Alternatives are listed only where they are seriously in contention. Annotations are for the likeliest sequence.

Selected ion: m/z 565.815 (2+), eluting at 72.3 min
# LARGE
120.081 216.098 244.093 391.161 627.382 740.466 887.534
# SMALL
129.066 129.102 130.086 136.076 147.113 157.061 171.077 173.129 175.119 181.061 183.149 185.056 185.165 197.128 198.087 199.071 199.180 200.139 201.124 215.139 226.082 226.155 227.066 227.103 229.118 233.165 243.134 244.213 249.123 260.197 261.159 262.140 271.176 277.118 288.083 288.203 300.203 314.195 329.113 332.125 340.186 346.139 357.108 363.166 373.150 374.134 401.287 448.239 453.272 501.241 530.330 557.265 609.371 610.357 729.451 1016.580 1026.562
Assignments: 175.119 = y1; 288.203 = y2; 401.287 = y3; 530.330 = y4; 627.382 = y5; 314.195 = y5²⁺; 740.466 = y6; 887.534 = y7; 1016.580 = y8; 244.093 = b2; 391.161 = b3; 271.176 = y2-NH3; 609.371 = y5-H2O; 610.357 = y5-NH3; 226.082 = b2-H2O; 227.066 = b2-NH3; 373.150 = b3-H2O; 374.134 = b3-NH3; 216.098 = a2; 363.166 = a3; 215.139 = internal-EL-CO; 227.103 = internal-PE; 233.165 = internal-FI-CO; 243.134 = internal-EL; 249.123 = internal-EF-CO; 261.159 = internal-FI; 277.118 = internal-EF; 340.186 = internal-IPE; 453.272 = internal-IPEL; 120.081 = F immonium
Possible identities:
1. NEFIPELLR | 0.70
2. NEFLPELLR | 0.30
Neutral mass: 1129.615 Da

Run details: Origin (species): Entamoeba histolytica HM-1:IMSS. Recorded for this sample: strain: HM-1:IMSS; material: trophozoites; genotype: empty vector (pEhEx-HA mock); treatment: DSP crosslinking; medium: BIS medium; extract: anti-HA co-immunoprecipitation eluate. Proteins were proteolysed with trypsin. The experiment used Orbitrap Fusion Lumos as its mass spectrometer.